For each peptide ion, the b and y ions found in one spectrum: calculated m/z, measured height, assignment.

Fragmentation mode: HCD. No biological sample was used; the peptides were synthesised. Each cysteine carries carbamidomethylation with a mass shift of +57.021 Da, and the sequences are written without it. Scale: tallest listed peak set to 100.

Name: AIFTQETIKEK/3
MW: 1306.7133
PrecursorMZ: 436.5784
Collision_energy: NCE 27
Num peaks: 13
147.11 9 y1
185.13 22 b2
276.16 4 y2
404.25 9 y3
438.25 14 y7 2+
488.77 42 y8 2+
517.33 4 y4
562.30 100 y9 2+
618.38 14 y5
618.85 5 y10 2+
747.42 22 y6
875.48 26 y7
976.53 12 y8

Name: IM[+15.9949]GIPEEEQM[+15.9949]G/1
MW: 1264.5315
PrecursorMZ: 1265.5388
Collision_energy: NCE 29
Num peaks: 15
223.07 3 y2
261.13 5 b2
318.15 10 b3
351.13 7 y3
431.23 10 b4
480.18 2 y4
609.22 3 y5
657.33 3 b6
786.37 4 b7
835.31 100 y7
915.41 3 b8
948.40 2 y8
1005.42 5 y9
1043.47 3 b9
1190.51 2 b10

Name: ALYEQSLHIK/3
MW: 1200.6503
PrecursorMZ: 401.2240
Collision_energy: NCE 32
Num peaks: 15
147.11 65 y1
185.13 86 b2
199.13 3 y3 2+
260.20 56 y2
299.19 7 y5 2+
363.22 5 y6 2+
397.26 100 y3
427.74 5 y7 2+
509.27 11 y8 2+
510.34 31 y4
528.28 4 b9 2+
597.37 93 y5
725.43 99 y6
854.47 84 y7
1017.54 10 y8

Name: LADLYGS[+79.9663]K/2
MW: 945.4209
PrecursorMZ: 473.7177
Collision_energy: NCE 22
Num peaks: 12
147.11 6 y1
185.13 72 b2
300.16 36 b3
314.11 1 y2
371.13 8 y3
381.66 1 y6 2+
413.24 9 b4
534.20 26 y4
576.30 5 b5
647.28 16 y5
762.31 100 y6
833.34 46 y7